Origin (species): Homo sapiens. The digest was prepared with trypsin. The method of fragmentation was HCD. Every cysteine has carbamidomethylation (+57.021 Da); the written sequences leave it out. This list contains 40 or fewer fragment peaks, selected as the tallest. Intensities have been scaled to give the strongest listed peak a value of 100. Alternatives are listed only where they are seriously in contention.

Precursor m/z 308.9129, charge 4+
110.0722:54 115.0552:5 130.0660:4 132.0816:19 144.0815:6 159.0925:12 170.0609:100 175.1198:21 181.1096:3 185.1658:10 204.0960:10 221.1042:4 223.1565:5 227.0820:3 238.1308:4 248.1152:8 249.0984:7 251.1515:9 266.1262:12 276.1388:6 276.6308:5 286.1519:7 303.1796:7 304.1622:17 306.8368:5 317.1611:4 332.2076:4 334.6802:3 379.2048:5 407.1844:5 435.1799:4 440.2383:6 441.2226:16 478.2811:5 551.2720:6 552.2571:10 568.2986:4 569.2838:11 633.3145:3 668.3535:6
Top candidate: WGAHLVQHQ[Deamidated]R
Confidence: fairly confident
Also possible: WGAHLVQ[Deamidated]HQR [doubtful]
Too few site-determining ions to place the modification firmly.
Formula: C55H81N19O14 | Calculated mass: 1231.6210 Da | Error: +1.2 ppm | Matched intensity: 44% | Bond coverage: 6 of 9 | Organism: Homo sapiens | Observed mass: 1231.622 Da | Order taken from the database: W1-A3, H4-L5
Marked peaks (top candidate): 110.0722: immonium H; 159.0925: immonium W; 175.1198: y_1; 266.1262: GAH internal; 276.6308: y_4-NH3++; 286.1519: y_2-H2O; 304.1622: y_2; 306.8368: y_7+++; 334.6802: y_5++; 441.2226: y_3; 478.2811: HLVQ internal; 551.2720: y_4-H2O; 552.2571: y_4-NH3; 569.2838: y_4; 668.3535: y_5